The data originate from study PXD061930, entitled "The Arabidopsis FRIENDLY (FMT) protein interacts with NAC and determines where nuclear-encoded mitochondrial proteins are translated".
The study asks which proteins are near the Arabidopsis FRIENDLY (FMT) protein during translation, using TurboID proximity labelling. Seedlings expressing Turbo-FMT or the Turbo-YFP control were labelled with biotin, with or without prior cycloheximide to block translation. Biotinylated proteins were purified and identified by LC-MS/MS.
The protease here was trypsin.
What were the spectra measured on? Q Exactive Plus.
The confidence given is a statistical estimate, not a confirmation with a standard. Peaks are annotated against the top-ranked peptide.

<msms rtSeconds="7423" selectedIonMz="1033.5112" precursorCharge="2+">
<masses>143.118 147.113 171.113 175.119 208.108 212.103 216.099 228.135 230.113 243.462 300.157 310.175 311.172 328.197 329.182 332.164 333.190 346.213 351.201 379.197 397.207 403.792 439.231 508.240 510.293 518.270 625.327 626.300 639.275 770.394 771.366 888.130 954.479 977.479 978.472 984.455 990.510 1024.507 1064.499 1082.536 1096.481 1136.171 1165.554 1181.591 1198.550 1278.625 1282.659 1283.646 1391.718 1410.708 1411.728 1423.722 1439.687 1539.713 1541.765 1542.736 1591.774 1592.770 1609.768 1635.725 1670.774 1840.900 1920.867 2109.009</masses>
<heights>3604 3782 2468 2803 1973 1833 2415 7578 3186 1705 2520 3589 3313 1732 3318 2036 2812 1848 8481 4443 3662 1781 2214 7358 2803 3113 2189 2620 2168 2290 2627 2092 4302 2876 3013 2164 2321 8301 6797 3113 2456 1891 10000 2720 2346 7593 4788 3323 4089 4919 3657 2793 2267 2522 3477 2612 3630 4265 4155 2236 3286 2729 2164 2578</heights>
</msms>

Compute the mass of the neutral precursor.
2065.008 Da, calculated as (m/z − 1.00728) × 2.

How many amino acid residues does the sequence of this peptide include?
The peptide is 18 residues long.

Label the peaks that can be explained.
mz,ion
147.113,y1 +K
310.175,y2 +Y
397.207,y3 +S
510.293,y4 +L
625.327,y5 +D
954.479,y8 +SEL
1082.536,y9 +Q
1181.591,y10 +V
1282.659,y11 +T
1410.708,y12 +Q
1541.765,y13 +M
771.366,y13++
1670.774,y14 +E
1840.900,y16 +GL
208.108,b2-H2O
379.197,b4-NH3
508.240,b5-NH3
639.275,b6-NH3
1539.713,b14-NH3
1024.507,precursor-H2O++
300.157,internal-GLE
311.172,internal-QTV-H2O
329.182,internal-QTV

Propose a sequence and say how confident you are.
QPGLEMQTVQSELDLSYK (99%)

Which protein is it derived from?
Glucose-6-phosphate 1-dehydrogenase 5, cytoplasmic (G6PD5, Q9LK23), residues 410 to 427; number of other genes with the same peptide: 2.

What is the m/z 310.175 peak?
Assignment for m/z 310.175: y2, i.e. the last 2 residues (YK), charge 1+.